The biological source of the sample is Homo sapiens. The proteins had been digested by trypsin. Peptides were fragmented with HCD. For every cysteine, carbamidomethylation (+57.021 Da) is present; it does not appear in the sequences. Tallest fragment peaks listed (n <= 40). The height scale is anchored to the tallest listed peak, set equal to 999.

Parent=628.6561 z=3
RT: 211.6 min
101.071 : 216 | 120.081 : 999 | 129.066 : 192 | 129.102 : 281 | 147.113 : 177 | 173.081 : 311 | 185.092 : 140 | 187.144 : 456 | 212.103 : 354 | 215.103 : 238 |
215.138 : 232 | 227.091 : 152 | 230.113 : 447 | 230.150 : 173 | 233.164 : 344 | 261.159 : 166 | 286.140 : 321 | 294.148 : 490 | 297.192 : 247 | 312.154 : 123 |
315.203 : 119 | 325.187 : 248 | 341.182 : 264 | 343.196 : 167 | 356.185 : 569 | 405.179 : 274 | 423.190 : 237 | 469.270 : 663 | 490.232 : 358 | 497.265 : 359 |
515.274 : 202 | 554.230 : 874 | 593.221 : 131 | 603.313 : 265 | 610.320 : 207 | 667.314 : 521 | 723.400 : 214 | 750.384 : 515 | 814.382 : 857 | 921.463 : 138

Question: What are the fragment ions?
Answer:
| m/z | ion |
|---|---|
| 120.081 | imm(F) |
| 554.230 | y4 |
| 814.382 | y6 |
| 667.314 | y5 |
| 750.384 | y6-CH4SO |
| 294.148 | y2 |
| 187.144 | int TI-CO |
| 230.113 | b3 |
| 490.232 | y4-CH4SO |
| 233.164 | int LF-CO |
| 286.140 | int VDA |
| 129.102 | y1-H2O |
| 405.179 | y3-H2O |
| 603.313 | y5-CH4SO |
| 325.187 | b4-H2O |
| 215.103 | int VD |
| 423.190 | y3 |
| 215.138 | int TI |
| 101.071 | a2 |
| 723.400 | b8-H2O |
| 610.320 | b7-H2O |
| 129.066 | b2 |
| 147.113 | y1 |
| 230.150 | y2-CH4SO |
| 343.196 | b4 |
| 261.159 | int LF |
| 315.203 | a4 |

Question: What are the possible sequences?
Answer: GATIVDALDTLFIMEM[Oxidation]K 0.98

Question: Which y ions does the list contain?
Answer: y1, y2, y3, y4, y5 and y6.